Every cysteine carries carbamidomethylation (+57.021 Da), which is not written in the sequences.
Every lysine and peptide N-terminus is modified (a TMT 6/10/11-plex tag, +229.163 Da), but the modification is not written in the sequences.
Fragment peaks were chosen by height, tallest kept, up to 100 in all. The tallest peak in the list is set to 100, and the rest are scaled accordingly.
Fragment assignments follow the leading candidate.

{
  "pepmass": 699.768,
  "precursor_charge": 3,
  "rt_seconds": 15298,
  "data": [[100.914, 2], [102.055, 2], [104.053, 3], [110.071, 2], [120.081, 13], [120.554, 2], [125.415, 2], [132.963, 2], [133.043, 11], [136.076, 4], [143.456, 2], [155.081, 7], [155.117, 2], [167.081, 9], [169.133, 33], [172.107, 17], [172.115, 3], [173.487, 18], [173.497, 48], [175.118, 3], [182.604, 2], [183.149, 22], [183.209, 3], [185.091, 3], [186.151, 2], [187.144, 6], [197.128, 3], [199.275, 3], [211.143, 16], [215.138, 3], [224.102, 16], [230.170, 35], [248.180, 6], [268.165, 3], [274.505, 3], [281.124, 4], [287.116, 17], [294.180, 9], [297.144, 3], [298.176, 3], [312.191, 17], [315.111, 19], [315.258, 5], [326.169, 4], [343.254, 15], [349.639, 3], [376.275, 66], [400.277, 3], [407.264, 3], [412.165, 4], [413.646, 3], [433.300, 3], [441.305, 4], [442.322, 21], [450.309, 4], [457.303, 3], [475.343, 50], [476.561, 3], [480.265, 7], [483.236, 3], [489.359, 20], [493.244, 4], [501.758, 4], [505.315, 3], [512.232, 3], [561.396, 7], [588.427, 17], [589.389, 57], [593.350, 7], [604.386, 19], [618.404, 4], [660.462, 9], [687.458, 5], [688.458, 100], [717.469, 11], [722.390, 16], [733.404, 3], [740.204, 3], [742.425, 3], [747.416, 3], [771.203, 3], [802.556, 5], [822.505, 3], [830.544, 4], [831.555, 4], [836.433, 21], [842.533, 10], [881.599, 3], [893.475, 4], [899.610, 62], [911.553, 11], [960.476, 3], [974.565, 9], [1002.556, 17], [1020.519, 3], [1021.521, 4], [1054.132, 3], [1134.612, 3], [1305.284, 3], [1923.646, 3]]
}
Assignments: {"y1": 376.275, "y2": 475.343, "y3": 588.427, "y5": 802.556, "y6": 899.610, "y6(2+)": 450.309, "b1": 343.254, "b2": 442.322, "b3": 589.389, "b4": 688.458, "b6": 842.533, "b7": 1002.556, "y6-18": 881.599, "y6-18(2+)": 441.305, "a1": 315.258, "a3": 561.396, "a4": 660.462, "a7": 974.565, "internal PG": 155.081, "internal VP-28": 169.133, "internal PL-28": 183.149, "internal LT-28": 187.144, "internal VP": 197.128, "internal PL": 211.143, "internal LT": 215.138, "internal PVP": 294.180, "internal PLT": 312.191, "internal PGC": 315.111, "internal PVPL": 407.264, "internal PGCP": 412.165, "Imm-F": 120.081, "Imm-C(cam)": 133.043, "cleaved tag": 230.170}
Assignment: IVFVPGCPVPLTIVK (prob. 99%)
Modifications: only the fixed ones
Molecular formula: C95[13C]8H171N19[15N]2O22S
Intensity explained: 63%
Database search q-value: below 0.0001
Neutral mass: 2096.282 Da
Order not shown by the fragments: P5-G6, P8-V9, L11-T12
Probably co-isolated: SYLENPSLMLLDLK, 3+, precursor 698.73. Ions: b2 480.265, y2 489.359, b3 593.350, y3 604.386, y4 717.469, b4 722.390, b5 836.433, b7 1020.519

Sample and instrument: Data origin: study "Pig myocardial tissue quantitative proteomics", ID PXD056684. The sample originates from Sus scrofa domesticus. The enzyme used for digestion was trypsin. Fragment spectra were generated by HCD and measured on Orbitrap Fusion.